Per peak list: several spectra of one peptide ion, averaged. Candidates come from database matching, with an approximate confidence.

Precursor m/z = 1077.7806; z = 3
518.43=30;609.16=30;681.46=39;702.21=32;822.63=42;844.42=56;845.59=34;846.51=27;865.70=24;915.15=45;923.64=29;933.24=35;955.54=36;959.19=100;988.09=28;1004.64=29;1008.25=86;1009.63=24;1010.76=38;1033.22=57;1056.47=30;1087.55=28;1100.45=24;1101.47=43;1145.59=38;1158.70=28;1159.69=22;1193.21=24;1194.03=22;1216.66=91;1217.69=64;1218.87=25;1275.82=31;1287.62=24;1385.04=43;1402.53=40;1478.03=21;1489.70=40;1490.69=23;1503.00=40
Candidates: {"(me2)-TFADLN(deam)RSPADGEGS(ph)DSDEANEYYTGGQK(me2)": "75%", "(me2)-TFADLNRSPADGEGS(ph)DSDEAN(deam)EYYTGGQK(me2)": "15%"}
Too few site-determining ions to place the modification firmly.
Species: Arabidopsis thaliana
Identified fragments for the leading candidate:
y5: 518.43
y6: 681.46
y7: 844.42
y9: 1087.55
y10: 1158.70
y11: 1287.62
y12: 1402.53
y13: 1489.70
y16(2+): 915.15
y18(2+): 1008.25
y22(2+): 1193.21
y25(2+): 1385.04
y27(2+): 1478.03
b23(2+): 1275.82
y18-H3PO4(2+): 959.19
y28-H3PO4(2+): 1503.00
b22-H3PO4(2+): 1145.59
y12(2+) or b13(2+): 702.21
y7 isotope: 845.59
y10 isotope: 1159.69
y13 isotope: 1490.69

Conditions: The sample was obtained from Arabidopsis thaliana. Which fragmentation method? CID. Fragments were measured at unit resolution, so match them within 0.5 m/z.